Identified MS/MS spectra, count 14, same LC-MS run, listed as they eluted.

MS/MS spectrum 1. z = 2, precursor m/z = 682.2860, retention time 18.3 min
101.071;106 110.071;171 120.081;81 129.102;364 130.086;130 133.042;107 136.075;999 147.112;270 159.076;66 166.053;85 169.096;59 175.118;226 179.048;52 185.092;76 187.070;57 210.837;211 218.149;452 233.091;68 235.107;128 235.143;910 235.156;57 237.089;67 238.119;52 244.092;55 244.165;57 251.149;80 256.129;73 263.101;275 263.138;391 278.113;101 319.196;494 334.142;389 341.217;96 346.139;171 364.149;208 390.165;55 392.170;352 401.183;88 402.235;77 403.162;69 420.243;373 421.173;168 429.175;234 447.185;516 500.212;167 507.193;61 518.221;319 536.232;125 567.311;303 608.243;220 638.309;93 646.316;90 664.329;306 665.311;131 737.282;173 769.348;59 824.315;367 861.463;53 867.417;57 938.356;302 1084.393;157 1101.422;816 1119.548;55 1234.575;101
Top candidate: YVYNSETDGC(cam)R, probability 99%
Formula: C56H82N16O22S; Share of listed intensity explained: 39%; Termini: one end was not made by the enzyme
What each peak is: y1 +R 175.118, y3 +GC(cam) 392.170, y4 +D 507.193, y5 +T 608.243, y6 +E 737.282, y7 +S 824.315, y8 +N 938.356, y9 +Y 1101.422, b2 +YV 263.138, y9-NH3 1084.393, a2 235.143, immonium C(cam) 133.042, immonium Y 136.075

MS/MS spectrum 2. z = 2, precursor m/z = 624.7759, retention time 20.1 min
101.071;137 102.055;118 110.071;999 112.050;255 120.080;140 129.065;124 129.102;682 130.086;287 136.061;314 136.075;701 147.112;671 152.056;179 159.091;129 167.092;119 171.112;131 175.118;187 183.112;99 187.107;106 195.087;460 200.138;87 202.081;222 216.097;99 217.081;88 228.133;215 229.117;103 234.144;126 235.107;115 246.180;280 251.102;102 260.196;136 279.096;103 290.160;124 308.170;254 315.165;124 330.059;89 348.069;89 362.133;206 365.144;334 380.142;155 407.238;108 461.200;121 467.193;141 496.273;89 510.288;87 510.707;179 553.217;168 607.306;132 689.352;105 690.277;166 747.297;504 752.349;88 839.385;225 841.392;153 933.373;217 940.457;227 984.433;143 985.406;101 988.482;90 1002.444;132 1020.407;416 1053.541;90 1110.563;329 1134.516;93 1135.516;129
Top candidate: GAVSWGHSMC(cam)R as its M+1 isotope, probability 99%
Formula: C51H78N18O15S2; Share of listed intensity explained: 31%
What each peak is: y1 +R 175.118, y4 +SMC(cam) 553.217, y5 +H 690.277, y6 +G 747.297, y7 +W 933.373, y7^2 467.193, y8 +S 1020.407, y8^2 510.707, b2 +GA 129.065, b3 +V 228.133, b4 +S 315.165, y6-H2O^2 365.144, a2 101.071, a3 200.138, immonium H 110.071, immonium W 159.091

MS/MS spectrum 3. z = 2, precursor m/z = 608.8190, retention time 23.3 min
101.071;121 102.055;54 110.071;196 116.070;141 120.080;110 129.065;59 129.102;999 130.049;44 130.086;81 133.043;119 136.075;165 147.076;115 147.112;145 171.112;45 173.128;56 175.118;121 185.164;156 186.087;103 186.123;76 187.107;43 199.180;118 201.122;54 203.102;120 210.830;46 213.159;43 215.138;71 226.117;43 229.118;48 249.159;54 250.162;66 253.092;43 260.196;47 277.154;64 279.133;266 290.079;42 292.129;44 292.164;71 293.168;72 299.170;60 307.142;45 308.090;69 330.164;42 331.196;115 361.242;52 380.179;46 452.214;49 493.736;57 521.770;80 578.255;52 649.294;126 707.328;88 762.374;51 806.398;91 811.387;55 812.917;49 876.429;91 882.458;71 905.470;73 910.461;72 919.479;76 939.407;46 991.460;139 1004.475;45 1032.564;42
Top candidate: IVQNLAEAC(cam)AK, probability 90%
Formula: C51H89N15O17S; Share of listed intensity explained: 36%; Termini: one end was not made by the enzyme
What each peak is: y1 +K 147.112, y5 578.255, y6 +A 649.294, y7 +L 762.374, y8 +N 876.429, y9 +Q 1004.475, b2 +IV 213.159, y1-H2O 129.102, y1-NH3 130.086, y2-NH3 201.122, y9-H2O^2 493.736, a2 185.164, immonium Q 101.071, immonium E 102.055, immonium C(cam) 133.043

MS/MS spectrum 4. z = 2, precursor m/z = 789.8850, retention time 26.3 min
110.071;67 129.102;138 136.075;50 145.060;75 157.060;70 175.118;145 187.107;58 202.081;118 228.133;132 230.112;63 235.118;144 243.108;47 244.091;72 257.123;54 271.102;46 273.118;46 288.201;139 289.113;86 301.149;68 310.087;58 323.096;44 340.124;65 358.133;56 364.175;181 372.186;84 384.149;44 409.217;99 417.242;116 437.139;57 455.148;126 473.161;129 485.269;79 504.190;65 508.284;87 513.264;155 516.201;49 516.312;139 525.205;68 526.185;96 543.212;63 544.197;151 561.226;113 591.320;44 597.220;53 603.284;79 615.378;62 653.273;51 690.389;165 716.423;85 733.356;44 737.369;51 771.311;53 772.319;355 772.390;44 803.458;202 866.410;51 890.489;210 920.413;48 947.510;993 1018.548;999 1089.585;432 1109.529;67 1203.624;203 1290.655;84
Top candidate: SGGSSNAAGSSTVVELR, probability 90%
Formula: C62H107N21O27; Share of listed intensity explained: 59%; Termini: one end was not made by the enzyme
What each peak is: y1 +R 175.118, y2 +L 288.201, y3 +E 417.242, y4 +V 516.312, y5 +V 615.378, y6 +T 716.423, y7 +S 803.458, y8 +S 890.489, y9 +G 947.510, y10 +A 1018.548, y11 +A 1089.585, y12 +N 1203.624, y13 +S 1290.655, b2 +SG 145.060, b3 +G 202.081, b4 +S 289.113, b7 +SNA 561.226, y16-H2O^2 737.369, b4-H2O 271.102, b5-H2O 358.133, b6-NH3 473.161, b7-H2O 543.212, b7-NH3 544.197, int NAA 257.123, int SNA 273.118

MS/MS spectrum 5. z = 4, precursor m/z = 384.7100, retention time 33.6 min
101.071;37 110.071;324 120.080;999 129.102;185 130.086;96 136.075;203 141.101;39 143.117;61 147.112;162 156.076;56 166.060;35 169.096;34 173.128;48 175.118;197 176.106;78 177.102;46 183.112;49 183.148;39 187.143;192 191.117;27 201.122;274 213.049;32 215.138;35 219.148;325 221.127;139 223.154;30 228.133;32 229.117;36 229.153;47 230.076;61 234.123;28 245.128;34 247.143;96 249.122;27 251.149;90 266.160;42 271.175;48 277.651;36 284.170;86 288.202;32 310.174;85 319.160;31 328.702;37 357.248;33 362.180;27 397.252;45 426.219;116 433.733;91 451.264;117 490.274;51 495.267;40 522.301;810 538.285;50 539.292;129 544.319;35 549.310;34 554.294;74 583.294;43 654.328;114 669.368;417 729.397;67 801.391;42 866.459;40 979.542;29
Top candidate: INDNVLHNAFLHK as its M+1 isotope, probability 98%
Formula: C69H107N21O19; Share of listed intensity explained: 33%
What each peak is: y1 +K 147.112, y2 +H 284.170, y3 +L 397.252, y4 +F 544.319, y6 +NA 729.397, y7 +H 866.459, y7^2 433.733, y8 +L 979.542, y8^2 490.274, b2 +IN 228.133, y1-H2O 129.102, y1-NH3 130.086, y2-H2O 266.160, immonium H 110.071, immonium F 120.080

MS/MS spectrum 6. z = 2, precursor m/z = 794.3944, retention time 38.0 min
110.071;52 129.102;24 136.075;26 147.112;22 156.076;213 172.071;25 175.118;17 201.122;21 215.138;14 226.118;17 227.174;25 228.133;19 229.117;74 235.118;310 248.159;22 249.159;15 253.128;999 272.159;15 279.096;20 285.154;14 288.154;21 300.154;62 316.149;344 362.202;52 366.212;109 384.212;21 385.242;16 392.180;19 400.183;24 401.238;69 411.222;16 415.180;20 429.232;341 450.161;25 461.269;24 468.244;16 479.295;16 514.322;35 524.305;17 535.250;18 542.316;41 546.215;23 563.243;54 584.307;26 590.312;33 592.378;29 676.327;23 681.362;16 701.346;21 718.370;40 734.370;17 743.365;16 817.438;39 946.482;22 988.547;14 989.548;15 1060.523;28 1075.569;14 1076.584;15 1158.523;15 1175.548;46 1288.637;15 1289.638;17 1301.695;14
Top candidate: IN(deam)ALDNEVQEVNTK, probability 90%
Formula: C66H110N18O27; Share of listed intensity explained: 16%
What each peak is: y1 +K 147.112, y2 +T 248.159, y3 +N 362.202, y4 +V 461.269, y5 +E 590.312, y6 +Q 718.370, y7 +V 817.438, y8 +E 946.482, y9 +N 1060.523, y10 +D 1175.548, y11 +L 1288.637, b2 +IN(deam) 229.117, b3 +A 300.154, y1-H2O 129.102, y6-NH3 701.346, y10-NH3 1158.523, a2 201.122, a3 272.159, y11 iso1 1289.638

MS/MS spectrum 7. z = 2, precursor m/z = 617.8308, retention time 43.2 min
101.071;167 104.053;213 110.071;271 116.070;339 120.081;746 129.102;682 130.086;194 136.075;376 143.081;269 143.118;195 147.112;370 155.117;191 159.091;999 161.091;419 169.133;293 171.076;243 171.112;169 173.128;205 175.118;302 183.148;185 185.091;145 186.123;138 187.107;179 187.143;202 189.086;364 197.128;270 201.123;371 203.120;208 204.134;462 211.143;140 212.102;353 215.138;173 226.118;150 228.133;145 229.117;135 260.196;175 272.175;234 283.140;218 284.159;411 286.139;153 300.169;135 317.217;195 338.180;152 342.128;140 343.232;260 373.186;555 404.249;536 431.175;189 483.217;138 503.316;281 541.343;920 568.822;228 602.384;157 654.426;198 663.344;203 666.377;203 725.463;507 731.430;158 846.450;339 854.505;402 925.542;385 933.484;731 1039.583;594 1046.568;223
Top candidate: STLSDEVVSIGK, probability 99%
Formula: C52H91N13O21; Share of listed intensity explained: 33%; Termini: one end was not made by the enzyme
What each peak is: y1 +K 147.112, y2 +G 204.134, y3 +I 317.217, y4 +S 404.249, y5 +V 503.316, y6 +V 602.384, y7 +E 731.430, y8 +D 846.450, y9 +S 933.484, y10 +L 1046.568, b2 +ST 189.086, y1-H2O 129.102, y1-NH3 130.086, y2-H2O 186.123, y2-NH3 187.107, b2-H2O 171.076, b3-H2O 284.159, a2 161.091, int SDEV 431.175

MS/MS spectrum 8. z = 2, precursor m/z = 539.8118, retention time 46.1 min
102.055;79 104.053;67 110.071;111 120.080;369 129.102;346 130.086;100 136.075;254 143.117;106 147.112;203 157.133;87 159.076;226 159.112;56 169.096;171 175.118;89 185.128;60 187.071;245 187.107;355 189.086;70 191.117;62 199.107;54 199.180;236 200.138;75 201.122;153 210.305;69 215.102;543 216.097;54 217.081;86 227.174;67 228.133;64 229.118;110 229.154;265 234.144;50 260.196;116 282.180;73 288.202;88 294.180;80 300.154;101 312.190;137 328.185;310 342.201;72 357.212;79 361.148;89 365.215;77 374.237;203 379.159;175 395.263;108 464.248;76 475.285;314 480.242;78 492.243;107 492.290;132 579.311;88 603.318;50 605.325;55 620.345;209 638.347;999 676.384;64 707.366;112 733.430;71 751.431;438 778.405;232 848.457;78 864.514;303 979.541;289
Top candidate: VDIFKESLK, probability 99%
Formula: C50H83N11O15; Share of listed intensity explained: 35%; Termini: one end was not made by the enzyme
What each peak is: y1 +K 147.112, y2 +L 260.196, y6 751.431, y7 +I 864.514, y8 +D 979.541, b2 +VD 215.102, b3 +I 328.185, y1-H2O 129.102, y1-NH3 130.086, a2 187.107, int FKES 492.243, immonium E 102.055, immonium F 120.080

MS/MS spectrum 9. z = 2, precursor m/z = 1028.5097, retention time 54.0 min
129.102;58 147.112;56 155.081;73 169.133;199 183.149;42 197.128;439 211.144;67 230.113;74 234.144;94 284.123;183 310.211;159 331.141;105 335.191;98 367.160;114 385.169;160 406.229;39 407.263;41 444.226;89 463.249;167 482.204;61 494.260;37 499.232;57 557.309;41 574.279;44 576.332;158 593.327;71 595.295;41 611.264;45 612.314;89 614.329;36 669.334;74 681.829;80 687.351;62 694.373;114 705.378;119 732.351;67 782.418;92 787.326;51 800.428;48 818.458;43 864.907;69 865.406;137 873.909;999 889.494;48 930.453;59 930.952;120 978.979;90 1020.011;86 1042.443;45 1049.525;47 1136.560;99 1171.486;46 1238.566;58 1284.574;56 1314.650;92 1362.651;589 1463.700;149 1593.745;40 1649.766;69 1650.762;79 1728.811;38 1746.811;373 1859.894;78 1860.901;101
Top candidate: VPLPGETPESC(cam)ALELGATSK, probability 90%
Formula: C88H146N22O32S; Share of listed intensity explained: 81%; Termini: one end was not made by the enzyme
What each peak is: y1 +K 147.112, y2 +S 234.144, y3 +T 335.191, y4 +A 406.229, y5 +G 463.249, y6 +L 576.332, y7 +E 705.378, y8 +L 818.458, y9 +A 889.494, y10 +C(cam) 1049.525, y11 +S 1136.560, y13 +PE 1362.651, y13^2 681.829, y14 +T 1463.700, y14^2 732.351, y16 +GE 1649.766, y17 +P 1746.811, y17^2 873.909, y18 +L 1859.894, y18^2 930.453, y19^2 +P 978.979, b2 +VP 197.128, b3 +L 310.211, b4 +P 407.263, b6 +GE 593.327, b7 +T 694.373, b12 1238.566, y1-H2O 129.102, y17-H2O 1728.811, y17-H2O^2 864.907, a2 169.133, int PG 155.081, int PL-CO 183.149, int PL 211.144, int GAT 230.113, int PGE 284.123, int PGET 385.169, int PLPGE 494.260, int PGETPE 611.264, y17-H2O^2 iso1 865.406, y18^2 iso1 930.952, y16 iso1 1650.762, y18 iso1 1860.901

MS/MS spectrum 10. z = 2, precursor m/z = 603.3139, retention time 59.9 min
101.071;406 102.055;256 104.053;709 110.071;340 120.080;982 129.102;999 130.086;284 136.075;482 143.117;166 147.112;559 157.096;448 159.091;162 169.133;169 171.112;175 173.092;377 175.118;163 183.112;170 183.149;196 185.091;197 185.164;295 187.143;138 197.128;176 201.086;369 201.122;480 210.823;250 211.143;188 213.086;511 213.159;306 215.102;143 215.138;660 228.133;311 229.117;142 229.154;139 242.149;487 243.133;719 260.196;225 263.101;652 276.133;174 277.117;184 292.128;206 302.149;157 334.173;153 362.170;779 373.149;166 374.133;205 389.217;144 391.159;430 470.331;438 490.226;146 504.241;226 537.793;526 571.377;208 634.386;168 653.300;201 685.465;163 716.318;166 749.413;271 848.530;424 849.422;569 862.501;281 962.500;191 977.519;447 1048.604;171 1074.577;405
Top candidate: MPDIDFQLVK, probability 99%
Formula: C55H88N12O16S; Share of listed intensity explained: 34%; Termini: one end was not made by the enzyme
What each peak is: y1 +K 147.112, y5 634.386, y6 +D 749.413, y7 +I 862.501, y8 +D 977.519, y9 +P 1074.577, y9^2 537.793, y1-H2O 129.102, y1-NH3 130.086, y2-NH3 229.154, int FQL 389.217, int DFQ 391.159, int IDFQ 504.241, int PDIDFQ 716.318, immonium Q 101.071, immonium M 104.053, immonium F 120.080

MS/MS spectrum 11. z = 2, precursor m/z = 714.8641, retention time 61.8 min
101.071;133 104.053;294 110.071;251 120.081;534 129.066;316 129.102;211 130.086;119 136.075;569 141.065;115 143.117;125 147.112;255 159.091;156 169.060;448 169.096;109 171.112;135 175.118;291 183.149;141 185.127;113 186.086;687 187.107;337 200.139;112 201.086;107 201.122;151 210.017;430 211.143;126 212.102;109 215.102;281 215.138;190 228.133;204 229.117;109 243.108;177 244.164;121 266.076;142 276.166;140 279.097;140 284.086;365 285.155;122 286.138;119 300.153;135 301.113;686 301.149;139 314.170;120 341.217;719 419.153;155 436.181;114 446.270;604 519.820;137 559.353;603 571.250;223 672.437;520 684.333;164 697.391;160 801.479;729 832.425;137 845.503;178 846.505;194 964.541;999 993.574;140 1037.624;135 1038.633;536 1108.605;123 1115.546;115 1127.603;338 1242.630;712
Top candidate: GQDYYEILGLTR as its M+1 isotope, probability 99%
Formula: C64H98N16O21; Share of listed intensity explained: 49%
What each peak is: y1 +R 175.118, y2 +T 276.166, y4 +GL 446.270, y5 +L 559.353, y6 +I 672.437, y7 +E 801.479, y8 +Y 964.541, y9 +Y 1127.603, y10 +D 1242.630, b2 +GQ 186.086, b3 +D 301.113, b2-NH3 169.060, b3-NH3 284.086, int LG-CO 143.117, int LG 171.112, int LT 215.138, int DY 279.097, immonium Q 101.071, immonium Y 136.075

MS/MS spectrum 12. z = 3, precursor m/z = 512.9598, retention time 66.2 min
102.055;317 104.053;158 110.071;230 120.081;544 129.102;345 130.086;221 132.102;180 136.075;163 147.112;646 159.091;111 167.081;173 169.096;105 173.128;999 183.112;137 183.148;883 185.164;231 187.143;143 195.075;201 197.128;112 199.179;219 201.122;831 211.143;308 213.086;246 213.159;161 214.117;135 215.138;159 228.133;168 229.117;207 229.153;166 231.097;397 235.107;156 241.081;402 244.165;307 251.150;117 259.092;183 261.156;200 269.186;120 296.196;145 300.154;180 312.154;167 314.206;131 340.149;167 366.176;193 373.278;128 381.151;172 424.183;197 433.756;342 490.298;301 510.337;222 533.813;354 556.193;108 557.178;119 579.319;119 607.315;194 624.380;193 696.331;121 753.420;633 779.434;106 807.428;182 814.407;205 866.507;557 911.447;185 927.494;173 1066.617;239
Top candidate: EEVLSLLENHLLK, probability 99%
Formula: C69H117N17O22; Share of listed intensity explained: 40%; Termini: one end was not made by the enzyme
What each peak is: y1 +K 147.112, y3 +LL 373.278, y3^2 187.143, y4 +H 510.337, y5 +N 624.380, y6 +E 753.420, y7 +L 866.507, y7^2 433.756, y8^2 +L 490.298, y9 +S 1066.617, y9^2 533.813, b2 +EE 259.092, y1-H2O 129.102, y1-NH3 130.086, b2-H2O 241.081, b3-H2O 340.149, a1 102.055, a2 231.097, int LSL-H2O 296.196, int LSL 314.206, int ENH 381.151, immonium H 110.071

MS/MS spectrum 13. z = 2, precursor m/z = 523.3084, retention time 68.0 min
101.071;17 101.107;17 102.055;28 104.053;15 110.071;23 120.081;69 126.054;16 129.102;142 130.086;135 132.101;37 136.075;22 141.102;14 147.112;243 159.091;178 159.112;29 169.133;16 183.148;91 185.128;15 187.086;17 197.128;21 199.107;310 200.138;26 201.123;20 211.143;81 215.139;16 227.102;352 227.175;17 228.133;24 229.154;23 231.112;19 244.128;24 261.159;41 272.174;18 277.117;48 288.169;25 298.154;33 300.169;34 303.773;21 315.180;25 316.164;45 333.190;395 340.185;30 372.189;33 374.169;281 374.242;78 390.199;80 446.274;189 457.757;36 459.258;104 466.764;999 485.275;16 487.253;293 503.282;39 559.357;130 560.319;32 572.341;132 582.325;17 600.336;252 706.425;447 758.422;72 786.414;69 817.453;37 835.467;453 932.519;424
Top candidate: IPEFLLWK, probability 99%
Formula: C54H80N10O11; Share of listed intensity explained: 92%; Termini: one end was not made by the enzyme
What each peak is: y1 +K 147.112, y2 +W 333.190, y3 +L 446.274, y4 +L 559.357, y5 +F 706.425, y6 +E 835.467, y7 +P 932.519, y7^2 466.764, b2 +IP 211.143, b3 +E 340.185, b4 +F 487.253, b5 +L 600.336, y1-H2O 129.102, y1-NH3 130.086, y2-H2O 315.180, y2-NH3 316.164, y6-H2O 817.453, y7-H2O^2 457.757, b5-H2O 582.325, a2 183.148, a4 459.258, a5 572.341, int PE-CO 199.107, int PE 227.102, int LL 227.175, int FL 261.159, int LW-CO 272.174, int EF 277.117, int LW 300.169, int EFL-H2O 372.189, int PEF 374.169, int FLL 374.242, int EFL 390.199, int EFLL 503.282, int FLLW 560.319, int PEFLLW 786.414, immonium K 101.107, immonium E 102.055, immonium F 120.081, immonium W 159.091

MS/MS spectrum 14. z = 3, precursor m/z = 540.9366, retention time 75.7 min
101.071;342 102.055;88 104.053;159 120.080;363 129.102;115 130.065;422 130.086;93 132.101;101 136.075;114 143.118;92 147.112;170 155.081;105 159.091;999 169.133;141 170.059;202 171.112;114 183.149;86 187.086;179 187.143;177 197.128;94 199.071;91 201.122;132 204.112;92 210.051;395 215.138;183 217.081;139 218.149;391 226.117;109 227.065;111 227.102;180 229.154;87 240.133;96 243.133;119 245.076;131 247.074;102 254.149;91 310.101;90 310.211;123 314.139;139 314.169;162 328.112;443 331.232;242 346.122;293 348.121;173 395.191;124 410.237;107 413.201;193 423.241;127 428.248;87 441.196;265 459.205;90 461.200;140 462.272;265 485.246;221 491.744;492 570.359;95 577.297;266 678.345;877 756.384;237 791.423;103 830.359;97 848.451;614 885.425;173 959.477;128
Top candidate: EDTLWQGLTDMLAK, probability 99%
Formula: C71H113N17O24S; Share of listed intensity explained: 61%; Termini: one end was not made by the enzyme
What each peak is: y1 +K 147.112, y2 +A 218.149, y3 +L 331.232, y4 +M 462.272, y5 +D 577.297, y6 +T 678.345, y7 +L 791.423, y8 +G 848.451, b2 +ED 245.076, b3 +T 346.122, b4 +L 459.205, b7 +WQG 830.359, y1-H2O 129.102, y1-NH3 130.086, y2-NH3 201.122, y9-NH3 959.477, b2-H2O 227.065, b3-H2O 328.112, b4-H2O 441.196, a1 102.055, a2 217.081, int GL-CO 143.118, int GL 171.112, int TL-CO 187.143, int TL-H2O 197.128, int TL 215.138, int DM 247.074, int TDM 348.121, int LTDM 461.200, int LWQG 485.246, immonium Q 101.071, immonium M 104.053, immonium W 159.091

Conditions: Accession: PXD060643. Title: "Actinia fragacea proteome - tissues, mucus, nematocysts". The sample was prepared from Actinia fragacea. Conditions of this sample: extract: SDT buffer protein extract, trypsin digest. The protease here was trypsin. Spectra from Q Exactive HF.